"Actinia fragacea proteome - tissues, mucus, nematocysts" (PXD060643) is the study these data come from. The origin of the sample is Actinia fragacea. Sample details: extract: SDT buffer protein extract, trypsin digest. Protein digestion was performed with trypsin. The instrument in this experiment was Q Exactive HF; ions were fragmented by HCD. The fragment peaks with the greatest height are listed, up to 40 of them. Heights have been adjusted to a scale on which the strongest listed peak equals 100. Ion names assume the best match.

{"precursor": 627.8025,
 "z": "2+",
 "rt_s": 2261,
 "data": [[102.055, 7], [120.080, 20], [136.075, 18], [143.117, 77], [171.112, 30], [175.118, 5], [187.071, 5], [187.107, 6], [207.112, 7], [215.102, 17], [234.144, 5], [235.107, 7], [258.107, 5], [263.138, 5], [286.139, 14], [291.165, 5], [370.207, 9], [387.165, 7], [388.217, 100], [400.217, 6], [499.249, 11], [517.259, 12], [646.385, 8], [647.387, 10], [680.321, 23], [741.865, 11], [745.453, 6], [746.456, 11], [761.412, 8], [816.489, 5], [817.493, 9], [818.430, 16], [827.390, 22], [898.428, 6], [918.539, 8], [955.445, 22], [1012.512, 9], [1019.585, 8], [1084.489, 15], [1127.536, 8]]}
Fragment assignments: 102.06 is immonium E, 120.08 is immonium F, 136.08 is immonium Y, 143.12 is a2, 171.11 is b2, 187.07 is int EG, 234.14 is y2, 258.11 is int EGA, 291.17 is y3, 370.21 is y4-H2O, 388.22 is y4, 499.25 is y5-H2O, 517.26 is y5, 680.32 is y6, 827.39 is y7, 898.43 is y8, 955.45 is y9, 1084.49 is y10
Potential peptides:
* GIEGAFYEPGSK (confidence 99%)
PTMs: none
Elemental formula: C57H83N13O19
Theoretical neutral mass: 1253.5928 Da
Precursor error: -1.9 ppm
Bonds covered: 9 of 11
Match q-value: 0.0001
Protein match: Cytosolic non-specific dipeptidase-like isoform X1 (LOC116307316, A0A6P8J1E9)
Neutral mass: 1253.590 Da
Residues the ladder does not order: G1-I2, S11-K12